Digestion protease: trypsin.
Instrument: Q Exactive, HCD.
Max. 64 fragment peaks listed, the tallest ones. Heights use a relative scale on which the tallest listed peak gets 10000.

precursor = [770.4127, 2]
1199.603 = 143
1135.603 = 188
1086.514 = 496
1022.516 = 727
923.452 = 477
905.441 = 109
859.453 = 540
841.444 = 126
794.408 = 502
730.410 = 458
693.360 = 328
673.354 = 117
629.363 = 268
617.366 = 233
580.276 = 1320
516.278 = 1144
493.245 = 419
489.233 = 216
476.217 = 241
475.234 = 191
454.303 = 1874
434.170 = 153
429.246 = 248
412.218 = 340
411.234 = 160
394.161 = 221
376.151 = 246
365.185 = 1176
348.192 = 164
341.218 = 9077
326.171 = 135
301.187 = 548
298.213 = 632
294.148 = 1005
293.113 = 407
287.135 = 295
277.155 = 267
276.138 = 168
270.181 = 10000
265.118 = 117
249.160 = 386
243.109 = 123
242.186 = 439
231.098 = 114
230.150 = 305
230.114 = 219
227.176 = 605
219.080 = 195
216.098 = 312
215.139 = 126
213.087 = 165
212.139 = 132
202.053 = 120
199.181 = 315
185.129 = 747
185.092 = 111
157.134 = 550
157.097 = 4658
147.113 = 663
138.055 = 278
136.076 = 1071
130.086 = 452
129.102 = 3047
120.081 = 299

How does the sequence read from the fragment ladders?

At charge 2+, a precursor m/z of 770.4127 gives a neutral mass of 1538.811 Da.

y ladder, starting at 19.018 for water plus a proton, read from the C-terminus:
y1 147.113: +128.095 = K
y2 294.148: +147.035 = M(+15.99)
y3 365.185: +71.037 = A
y4 493.245: +128.060 = Q
y5 580.276: +87.031 = S
y6 693.360: +113.084 = L/I
y7 794.408: +101.048 = T
y8 923.452: +129.044 = E
y9 1086.514: +163.062 = Y
y10 1199.603: +113.089 = L/I
Remaining mass between the last y ion and MH+: 340.22 = an unread stretch

b-ion series, N-terminus onward, starting at 1.007 (a proton):
b? 157.097: +156.090 = perhaps R, or G + V (order unknown)
b? 270.181: +113.084 = L/I
b? 341.218: +71.037 = A
b? 454.303: +113.085 = L/I
b? 617.366: +163.063 = Y

So far the sequence reads <156.090>LALYETLSQAM[Oxidation]K, with masses in place of the unread parts. L is written for L/I.

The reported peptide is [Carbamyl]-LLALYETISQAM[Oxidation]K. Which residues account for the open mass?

156.090: [Carbamyl]-L, 156.090 by calculation
The whole peptide comes to 1538.801 Da, against 1538.811 measured.

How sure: 90%
What each peak is: 129.102 = a1, 130.086 = y1-17, 136.076 = imm. Y, 147.113 = y1, 157.097 = b1, 157.134 = int(LA-28), 185.129 = int(LA), 213.087 = int(ET-18), 215.139 = int(TI), 216.098 = int(SQ), 219.080 = int(AM[Oxidation]), 230.150 = y2-64, 231.098 = int(ET), 242.186 = a2, 249.160 = int(LY-28), 265.118 = int(YE-28), 270.181 = b2, 276.138 = y2-18, 277.155 = int(LY), 287.135 = int(SQA), 293.113 = int(YE), 294.148 = y2, 298.213 = int(LAL), 301.187 = y3-64, 341.218 = b3, 348.192 = int(ALY), 365.185 = y3, 376.151 = int(YET-18), 394.161 = int(YET), 429.246 = y4-64, 434.170 = int(SQAM[Oxidation]), 454.303 = b4, 475.234 = y4-18, 476.217 = y4-17, 493.245 = y4, 516.278 = y5-64, 580.276 = y5, 617.366 = b5, 629.363 = y6-64, 693.360 = y6, 730.410 = y7-64, 794.408 = y7, 859.453 = y8-64, 905.441 = y8-18, 923.452 = y8, 1022.516 = y9-64, 1086.514 = y9, 1135.603 = y10-64, 1199.603 = y10